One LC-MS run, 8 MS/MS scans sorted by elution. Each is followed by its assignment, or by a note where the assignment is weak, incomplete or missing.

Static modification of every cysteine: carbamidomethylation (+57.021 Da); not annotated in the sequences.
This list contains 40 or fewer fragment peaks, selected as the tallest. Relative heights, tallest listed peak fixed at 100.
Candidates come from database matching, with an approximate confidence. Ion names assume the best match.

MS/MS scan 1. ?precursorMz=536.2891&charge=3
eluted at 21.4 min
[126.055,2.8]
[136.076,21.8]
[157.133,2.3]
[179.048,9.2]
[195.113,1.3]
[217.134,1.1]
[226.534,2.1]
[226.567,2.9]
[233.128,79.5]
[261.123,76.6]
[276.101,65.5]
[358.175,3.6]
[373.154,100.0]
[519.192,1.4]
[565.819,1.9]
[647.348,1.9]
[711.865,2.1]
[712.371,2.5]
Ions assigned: y10++ 565.819; y11++ +Y 647.348; y12++ +E 711.865; a2 157.133; imm Y 136.076; y12++ isotope 712.371
Sequence: ALEYSATKVESRPR 0.60; else none of these 0.40
Precursor neutral mass: 1605.845 Da

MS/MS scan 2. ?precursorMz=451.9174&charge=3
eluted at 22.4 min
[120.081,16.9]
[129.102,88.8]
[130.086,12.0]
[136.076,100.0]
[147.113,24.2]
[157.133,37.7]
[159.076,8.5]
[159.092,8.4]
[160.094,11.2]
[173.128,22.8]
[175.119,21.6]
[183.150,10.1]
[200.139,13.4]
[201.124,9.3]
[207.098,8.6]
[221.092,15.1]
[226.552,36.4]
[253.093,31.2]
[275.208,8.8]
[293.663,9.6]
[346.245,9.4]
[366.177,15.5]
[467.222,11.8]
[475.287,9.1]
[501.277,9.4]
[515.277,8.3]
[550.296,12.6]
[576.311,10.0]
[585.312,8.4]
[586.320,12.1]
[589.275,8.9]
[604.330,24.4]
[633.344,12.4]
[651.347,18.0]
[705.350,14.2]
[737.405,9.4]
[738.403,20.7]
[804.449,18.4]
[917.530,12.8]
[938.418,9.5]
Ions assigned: y1 +K 147.113; y2 +K 275.208; y3 +A 346.245; y4 +E 475.287; y5 +E 604.330; y7 +TV 804.449; y8 +L 917.530; y10++ +DH 585.312; b5 550.296; b6 +T 651.347; y1-H2O 129.102; y1-NH3 130.086; y5-H2O 586.320; y5-H2O++ 293.663; y10-H2O++ 576.311; a2 157.133; internal LDH 366.177; internal DHLT 467.222
Sequence: ALDHLTVEEAKK 0.99
Intensity explained: 46%
Bonds covered: 9 of 11
From protein: Carbamate kinase (arcC, A0ABX5QT10)
Precursor neutral mass: 1352.730 Da

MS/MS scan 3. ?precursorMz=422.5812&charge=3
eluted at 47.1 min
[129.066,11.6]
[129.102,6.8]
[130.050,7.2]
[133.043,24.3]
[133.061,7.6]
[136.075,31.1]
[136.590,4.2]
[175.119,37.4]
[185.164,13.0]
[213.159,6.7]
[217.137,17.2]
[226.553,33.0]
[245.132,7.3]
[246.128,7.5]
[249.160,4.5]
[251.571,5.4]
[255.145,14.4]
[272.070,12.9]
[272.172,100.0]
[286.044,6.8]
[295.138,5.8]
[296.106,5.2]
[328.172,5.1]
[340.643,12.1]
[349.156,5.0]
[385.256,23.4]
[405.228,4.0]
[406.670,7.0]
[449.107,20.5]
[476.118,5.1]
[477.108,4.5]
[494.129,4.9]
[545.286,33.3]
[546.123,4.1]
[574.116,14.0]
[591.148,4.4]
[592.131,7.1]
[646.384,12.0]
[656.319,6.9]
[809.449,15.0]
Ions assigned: y7 646.384; y8 +Y 809.449; y8++ 405.228; b2 +VL 213.159; y1-H2O 129.102; a2 185.164; imm Y 136.075
Sequence: VLMLYGGGSIKK 0.90
Intensity explained: 16%
Bonds covered: 3 of 11
From protein: NADH-dependent alcohol dehydrogenase (CBS1_07345, A0ABX5QTG6)
Precursor neutral mass: 1264.722 Da

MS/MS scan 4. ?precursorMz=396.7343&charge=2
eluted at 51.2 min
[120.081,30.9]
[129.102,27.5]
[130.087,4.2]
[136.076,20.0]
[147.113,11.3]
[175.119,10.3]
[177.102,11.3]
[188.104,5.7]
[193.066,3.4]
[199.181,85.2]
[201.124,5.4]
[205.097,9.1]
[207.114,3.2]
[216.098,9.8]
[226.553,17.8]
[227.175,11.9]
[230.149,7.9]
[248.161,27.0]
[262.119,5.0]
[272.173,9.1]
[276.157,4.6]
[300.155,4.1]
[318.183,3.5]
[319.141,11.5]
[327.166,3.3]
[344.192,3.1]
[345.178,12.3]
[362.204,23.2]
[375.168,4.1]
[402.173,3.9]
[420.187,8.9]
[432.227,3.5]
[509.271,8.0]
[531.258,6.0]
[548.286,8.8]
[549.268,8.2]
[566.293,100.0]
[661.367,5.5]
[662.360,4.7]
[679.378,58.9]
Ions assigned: y1 +K 147.113; y2 +T 248.161; y3 +N 362.204; y4 +F 509.271; y5 +G 566.293; y6 +L 679.378; b2 +IL 227.175; y1-H2O 129.102; y1-NH3 130.087; y2-H2O 230.149; y3-H2O 344.192; y3-NH3 345.178; y5-H2O 548.286; y5-NH3 549.268; y6-H2O 661.367; a2 199.181; internal GF-CO 177.102; internal NT-CO 188.104; internal GF 205.097; internal NT 216.098; internal FN 262.119; internal LGF 318.183; internal GFN 319.141; internal GFNT 420.187; internal LGFN 432.227; imm F 120.081
Sequence: ILGFNTK 0.99
Intensity explained: 83%
Bonds covered: 6 of 6
From protein: tRNA(Met) cytidine acetate ligase (tmcAL, A0ABX5QT02)
Precursor neutral mass: 791.454 Da

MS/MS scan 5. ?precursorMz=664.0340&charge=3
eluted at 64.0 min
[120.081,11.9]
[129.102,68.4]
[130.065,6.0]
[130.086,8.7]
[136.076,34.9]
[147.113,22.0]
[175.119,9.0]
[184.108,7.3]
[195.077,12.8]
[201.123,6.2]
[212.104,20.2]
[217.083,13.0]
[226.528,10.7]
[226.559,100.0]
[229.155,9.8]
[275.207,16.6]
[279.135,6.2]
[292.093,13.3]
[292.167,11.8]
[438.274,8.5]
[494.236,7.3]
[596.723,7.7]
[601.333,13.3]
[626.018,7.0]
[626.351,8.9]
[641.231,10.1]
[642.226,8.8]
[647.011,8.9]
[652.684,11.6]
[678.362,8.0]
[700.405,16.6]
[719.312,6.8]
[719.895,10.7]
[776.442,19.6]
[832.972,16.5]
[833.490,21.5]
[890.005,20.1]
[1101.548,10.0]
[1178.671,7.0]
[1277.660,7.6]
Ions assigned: y1 +K 147.113; y2 +K 275.207; y3 +Y 438.274; y4 +Y 601.333; y5 +V 700.405; y11++ 719.895; y12++ +I 776.442; y13++ +L 832.972; y14++ +N 890.005; y15+++ +P 626.018; b2 +NP 212.104; y1-H2O 129.102; y1-NH3 130.086; b2-NH3 195.077; a2 184.108; imm Y 136.076; y15+++ isotope 626.351
Sequence: NPNLIRPGWEIVYYKK 0.99
Intensity explained: 50%
Bonds covered: 10 of 15
From protein: LysM peptidoglycan-binding domain-containing protein (CBS1_02480, A0ABX5QQW4)
Precursor neutral mass: 1989.080 Da

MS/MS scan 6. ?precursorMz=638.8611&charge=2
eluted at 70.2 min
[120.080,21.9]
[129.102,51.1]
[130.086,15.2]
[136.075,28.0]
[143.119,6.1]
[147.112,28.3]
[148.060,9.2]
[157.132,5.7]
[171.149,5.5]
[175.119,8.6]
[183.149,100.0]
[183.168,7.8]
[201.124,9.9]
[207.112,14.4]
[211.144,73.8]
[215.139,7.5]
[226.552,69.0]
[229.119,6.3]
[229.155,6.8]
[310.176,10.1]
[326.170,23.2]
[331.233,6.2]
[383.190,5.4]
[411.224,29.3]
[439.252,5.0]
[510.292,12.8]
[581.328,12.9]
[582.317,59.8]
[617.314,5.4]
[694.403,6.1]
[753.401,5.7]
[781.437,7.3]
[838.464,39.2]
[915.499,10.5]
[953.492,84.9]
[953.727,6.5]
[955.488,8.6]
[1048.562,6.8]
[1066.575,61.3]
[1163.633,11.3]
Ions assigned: y1 +K 147.112; y2 +Y 310.176; y3 +T 411.224; y4 +V 510.292; y5 +A 581.328; y7 +SL 781.437; y8 +G 838.464; y9 +D 953.492; y10 +L 1066.575; y11 +P 1163.633; y11++ 582.317; b2 +LP 211.144; b4 +LD 439.252; y1-H2O 129.102; y1-NH3 130.086; y10-H2O 1048.562; a2 183.149; internal SL 201.124; internal LD 229.119; internal PLD 326.170; internal PLDG 383.190; imm Y 136.075
Sequence: LPLDGSLAVTYK 0.99
Intensity explained: 76%
Bonds covered: 10 of 11
From protein: Uncharacterized protein (CBS1_02425, A0ABX5QQG7)
Precursor neutral mass: 1275.708 Da

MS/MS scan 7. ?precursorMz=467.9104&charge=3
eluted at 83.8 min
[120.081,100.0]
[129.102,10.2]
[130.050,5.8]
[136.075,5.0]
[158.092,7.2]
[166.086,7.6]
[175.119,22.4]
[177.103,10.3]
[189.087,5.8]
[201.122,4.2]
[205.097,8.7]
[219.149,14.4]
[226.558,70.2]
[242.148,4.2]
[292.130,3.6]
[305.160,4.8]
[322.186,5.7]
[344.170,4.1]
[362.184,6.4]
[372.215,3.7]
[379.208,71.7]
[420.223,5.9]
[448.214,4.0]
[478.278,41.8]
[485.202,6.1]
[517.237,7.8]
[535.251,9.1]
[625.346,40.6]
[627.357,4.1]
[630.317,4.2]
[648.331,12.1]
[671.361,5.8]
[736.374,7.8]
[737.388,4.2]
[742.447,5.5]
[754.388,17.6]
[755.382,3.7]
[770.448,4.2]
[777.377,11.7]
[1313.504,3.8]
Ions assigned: y1 +R 175.119; y2 +F 322.186; y3 +G 379.208; y4 +V 478.278; y5 +F 625.346; y6 +E 754.388; b4 448.214; b5 +S 535.251; b6 +L 648.331; b7 +E 777.377; y1-NH3 158.092; y2-NH3 305.160; y3-NH3 362.184; y6-H2O 736.374; b5-H2O 517.237; b6-H2O 630.317; a4 420.223; internal GF-CO 177.103; internal SL 201.122; internal GF 205.097; internal GFS 292.130; imm F 120.081
Sequence: DKGFSLEFVGFR 0.99
Intensity explained: 71%
Bonds covered: 8 of 11
From protein: DNA-directed RNA polymerase subunit beta (rpoB, A0ABX5QTE0)
Precursor neutral mass: 1400.709 Da

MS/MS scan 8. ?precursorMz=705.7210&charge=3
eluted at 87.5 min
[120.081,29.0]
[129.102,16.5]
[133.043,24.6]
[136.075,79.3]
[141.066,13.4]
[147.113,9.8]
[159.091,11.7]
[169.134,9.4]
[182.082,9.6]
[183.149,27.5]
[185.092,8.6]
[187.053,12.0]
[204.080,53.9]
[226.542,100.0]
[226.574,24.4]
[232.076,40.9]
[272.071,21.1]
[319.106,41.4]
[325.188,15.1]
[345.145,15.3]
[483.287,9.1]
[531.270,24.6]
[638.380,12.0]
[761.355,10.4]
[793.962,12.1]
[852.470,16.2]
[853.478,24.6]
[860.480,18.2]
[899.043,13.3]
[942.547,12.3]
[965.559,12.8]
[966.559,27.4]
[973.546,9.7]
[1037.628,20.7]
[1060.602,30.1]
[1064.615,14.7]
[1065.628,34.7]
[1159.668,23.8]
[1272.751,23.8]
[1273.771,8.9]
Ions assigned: y1 +K 147.113; y7 860.480; y9 +SI 1060.602; y10 +V 1159.668; y11 +L 1272.751; y14++ +NSL 793.962; y17++ +SPI 942.547; b2 +CA 232.076; b3 +S 319.106; y1-H2O 129.102; a1 133.043; a2 204.080; internal PIN 325.188
Sequence: CASPINSLLVSITKDQQIK 0.90
Intensity explained: 35%
Bonds covered: 8 of 18
From protein: Flavodoxin (CBS1_09955, A0AAE5XCB7)
Precursor neutral mass: 2114.141 Da

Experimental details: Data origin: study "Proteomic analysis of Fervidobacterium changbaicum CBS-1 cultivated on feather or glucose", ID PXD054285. Species of origin: Fervidobacterium changbaicum. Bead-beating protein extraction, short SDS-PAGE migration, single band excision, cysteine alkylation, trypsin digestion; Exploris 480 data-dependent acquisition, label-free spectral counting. Sample conditions: strain: CBS-1; genome: CP026721. Enzyme used for proteolysis: trypsin. Tandem mass spectra were obtained on Orbitrap Exploris 480.